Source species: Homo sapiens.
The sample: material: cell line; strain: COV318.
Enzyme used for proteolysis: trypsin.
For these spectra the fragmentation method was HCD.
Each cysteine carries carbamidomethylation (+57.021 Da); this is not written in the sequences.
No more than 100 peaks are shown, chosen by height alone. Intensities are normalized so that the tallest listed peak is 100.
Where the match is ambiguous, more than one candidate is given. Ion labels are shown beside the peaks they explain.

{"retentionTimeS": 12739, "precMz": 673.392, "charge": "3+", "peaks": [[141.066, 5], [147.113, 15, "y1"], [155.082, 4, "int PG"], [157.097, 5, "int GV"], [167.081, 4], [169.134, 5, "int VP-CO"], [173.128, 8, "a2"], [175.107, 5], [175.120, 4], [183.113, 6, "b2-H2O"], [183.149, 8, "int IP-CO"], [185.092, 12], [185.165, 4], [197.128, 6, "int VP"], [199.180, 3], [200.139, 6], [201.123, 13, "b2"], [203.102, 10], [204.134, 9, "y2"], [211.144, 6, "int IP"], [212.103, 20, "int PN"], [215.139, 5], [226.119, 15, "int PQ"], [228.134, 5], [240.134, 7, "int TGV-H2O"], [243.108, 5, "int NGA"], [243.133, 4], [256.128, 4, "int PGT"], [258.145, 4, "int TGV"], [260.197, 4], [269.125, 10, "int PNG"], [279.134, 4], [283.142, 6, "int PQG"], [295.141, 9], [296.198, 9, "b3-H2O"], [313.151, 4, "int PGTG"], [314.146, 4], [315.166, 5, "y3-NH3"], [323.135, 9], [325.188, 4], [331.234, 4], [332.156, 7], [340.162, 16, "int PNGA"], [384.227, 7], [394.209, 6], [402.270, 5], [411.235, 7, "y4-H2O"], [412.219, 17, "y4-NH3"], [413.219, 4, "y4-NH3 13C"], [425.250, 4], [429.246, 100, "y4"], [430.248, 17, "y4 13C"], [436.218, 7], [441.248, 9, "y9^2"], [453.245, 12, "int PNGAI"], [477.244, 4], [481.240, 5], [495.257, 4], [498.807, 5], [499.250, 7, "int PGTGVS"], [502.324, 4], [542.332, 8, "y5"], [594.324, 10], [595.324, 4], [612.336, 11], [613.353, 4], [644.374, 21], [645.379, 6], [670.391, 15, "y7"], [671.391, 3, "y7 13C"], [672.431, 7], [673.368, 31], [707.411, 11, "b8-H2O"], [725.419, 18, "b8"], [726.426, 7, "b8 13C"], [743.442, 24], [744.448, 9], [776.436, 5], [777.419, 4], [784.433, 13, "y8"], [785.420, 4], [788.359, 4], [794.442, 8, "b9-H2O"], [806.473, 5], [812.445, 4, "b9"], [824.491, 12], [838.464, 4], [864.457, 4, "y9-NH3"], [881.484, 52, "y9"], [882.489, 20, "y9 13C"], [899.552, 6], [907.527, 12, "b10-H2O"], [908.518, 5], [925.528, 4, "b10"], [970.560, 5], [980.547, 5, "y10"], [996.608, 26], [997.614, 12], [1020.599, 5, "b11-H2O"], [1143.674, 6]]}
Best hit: LSIPGTGVSLLVPNGAIPQGK
Confidence: confident
PTMs: none; Molecular formula: C91H156N24O27; Matched intensity: 59%; Precursor neutral mass: 2017.154 Da; Residues the ladder does not order: L1-S2, I3-V8, G15-A16, P18-Q19